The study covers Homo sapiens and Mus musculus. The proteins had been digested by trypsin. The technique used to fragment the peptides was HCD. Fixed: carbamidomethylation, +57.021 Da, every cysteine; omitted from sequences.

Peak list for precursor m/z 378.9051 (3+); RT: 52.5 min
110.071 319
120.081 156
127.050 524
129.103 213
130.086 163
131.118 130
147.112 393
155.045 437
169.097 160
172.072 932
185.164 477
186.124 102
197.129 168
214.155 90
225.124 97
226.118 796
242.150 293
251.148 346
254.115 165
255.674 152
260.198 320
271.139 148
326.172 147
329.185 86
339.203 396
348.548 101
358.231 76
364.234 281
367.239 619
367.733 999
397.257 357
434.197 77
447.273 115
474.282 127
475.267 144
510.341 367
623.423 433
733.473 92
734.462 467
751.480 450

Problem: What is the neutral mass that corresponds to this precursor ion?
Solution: 1133.693 Da, calculated as (m/z − 1.00728) × 3.

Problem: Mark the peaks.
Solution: 147.112 y1 +K; 260.198 y2 +L; 397.257 y3 +H; 510.341 y4 +L; 255.674 y4²⁺; 623.423 y5 +L; 751.480 y6 +Q; 172.072 b2 +GN; 271.139 b3 +V; 129.103 y1-H2O; 130.086 y1-NH3; 734.462 y6-NH3; 367.733 y6-NH3²⁺; 155.045 b2-NH3; 254.115 b3-NH3; 214.155 int IQ-CO; 242.150 int IQ; 251.148 int LH; 364.234 int LLH; 110.071 imm(H)

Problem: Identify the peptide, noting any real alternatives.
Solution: GNVIQLLHLK
Probability: 99%

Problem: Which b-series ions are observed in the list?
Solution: b2 and b3.

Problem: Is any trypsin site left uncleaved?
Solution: No site was missed.